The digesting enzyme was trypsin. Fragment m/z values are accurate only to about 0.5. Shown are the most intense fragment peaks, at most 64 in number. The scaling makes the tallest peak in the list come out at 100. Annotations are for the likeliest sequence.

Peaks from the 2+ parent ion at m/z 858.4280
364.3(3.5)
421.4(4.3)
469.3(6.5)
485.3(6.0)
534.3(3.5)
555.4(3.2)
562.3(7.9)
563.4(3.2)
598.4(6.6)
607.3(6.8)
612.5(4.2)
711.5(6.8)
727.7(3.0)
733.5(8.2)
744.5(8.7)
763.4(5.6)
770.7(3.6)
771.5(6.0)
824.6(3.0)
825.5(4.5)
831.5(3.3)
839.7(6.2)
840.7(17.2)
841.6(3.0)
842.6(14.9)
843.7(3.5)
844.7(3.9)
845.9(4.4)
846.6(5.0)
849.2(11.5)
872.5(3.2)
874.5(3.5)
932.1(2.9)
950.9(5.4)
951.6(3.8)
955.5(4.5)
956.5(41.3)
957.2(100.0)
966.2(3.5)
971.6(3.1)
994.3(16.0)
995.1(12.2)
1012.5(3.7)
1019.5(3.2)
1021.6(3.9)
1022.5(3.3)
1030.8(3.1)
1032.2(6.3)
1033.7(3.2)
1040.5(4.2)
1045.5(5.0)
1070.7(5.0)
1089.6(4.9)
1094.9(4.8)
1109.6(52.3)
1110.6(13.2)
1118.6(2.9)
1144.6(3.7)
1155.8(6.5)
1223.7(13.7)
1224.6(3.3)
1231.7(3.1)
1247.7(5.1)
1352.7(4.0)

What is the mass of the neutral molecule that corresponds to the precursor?
1714.841 Da, from (m/z − 1.00728) × 2.

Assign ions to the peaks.
364.3 [b3]; 485.3 [y3]; 555.4 [y9²⁺]; 598.4 [y4]; 607.3 [b5]; 711.5 [y5]; 733.5 [y12²⁺]; 744.5 [b7-NH3]; 825.5 [y6-NH3]; 842.6 [y6]; 843.7 [y6 iso1]; 874.5 [b8]; 955.5 [y7]; 1012.5 [y8]; 1109.6 [y9]; 1110.6 [y9 iso1]; 1118.6 [b10]; 1223.7 [y10]; 1224.6 [y10 iso1]; 1231.7 [b11]; 1352.7 [y11]

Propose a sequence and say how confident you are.
- SYLENPGLMLLYM[Oxidation]R: 0.95

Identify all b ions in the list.
b3, b5, b8, b10 and b11.

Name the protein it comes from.
Dihydrolipoamide acetyltransferase component of pyruvate dehydrogenase complex (A0A8W8IKB9), residues 476 to 489; number of other genes with the same peptide: 4.

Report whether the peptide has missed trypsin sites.
No missed sites.

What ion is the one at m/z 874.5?
The annotation at m/z 874.5 is b8, which stands for the first 8 residues (SYLENPGL), charge 1+.